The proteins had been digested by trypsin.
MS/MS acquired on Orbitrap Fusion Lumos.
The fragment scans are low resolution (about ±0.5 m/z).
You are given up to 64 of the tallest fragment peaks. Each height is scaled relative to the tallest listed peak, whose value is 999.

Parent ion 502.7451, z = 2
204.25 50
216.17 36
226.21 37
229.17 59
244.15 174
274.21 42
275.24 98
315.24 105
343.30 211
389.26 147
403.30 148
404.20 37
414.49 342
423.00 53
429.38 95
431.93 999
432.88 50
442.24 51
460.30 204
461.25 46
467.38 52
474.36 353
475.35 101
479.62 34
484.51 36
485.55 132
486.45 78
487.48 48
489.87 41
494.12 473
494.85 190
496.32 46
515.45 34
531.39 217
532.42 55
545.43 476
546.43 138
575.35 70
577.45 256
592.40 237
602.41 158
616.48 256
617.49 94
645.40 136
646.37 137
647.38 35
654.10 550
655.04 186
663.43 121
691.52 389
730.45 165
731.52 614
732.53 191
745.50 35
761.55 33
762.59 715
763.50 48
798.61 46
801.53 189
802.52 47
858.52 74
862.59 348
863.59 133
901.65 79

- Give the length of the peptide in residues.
  The peptide is 11 residues long.

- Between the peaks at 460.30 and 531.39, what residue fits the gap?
  Spacing 71.09 -> alanine (A), residue mass 71.04.

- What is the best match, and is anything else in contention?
  AAMDAAAQAGK
Certainty: 99%
Lower-ranked matches: none found

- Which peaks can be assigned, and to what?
  y2	204.25
y3	275.24
y4	403.30
y5	474.36
y6	545.43
y7	616.48
y8	731.52
y9	862.59
y9++	431.93
y10++	467.38
b3	274.21
b4	389.26
b5	460.30
b6	531.39
b7	602.41
b8	730.45
b9	801.53
b10	858.52
b5-H2O	442.24
parent-H2O++	494.12
y4 M+1	404.20
b5 M+1	461.25
y5 M+1	475.35
b6 M+1	532.42
y6 M+1	546.43
y7 M+1	617.49
y8 M+1	732.53
b9 M+1	802.52
y9 M+1	863.59

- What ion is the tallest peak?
  The m/z 431.93 peak is y9++, meaning the last 9 residues (MDAAAQAGK), charge 2+.

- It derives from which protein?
  Aminotransferase class I/classII large domain-containing protein (SELMODRAFT_145611, D8RBH6), residues 400 to 410.

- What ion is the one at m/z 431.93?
  The peak at m/z 431.93 is the ion y9++, which here means the last 9 residues (MDAAAQAGK), charge 2+.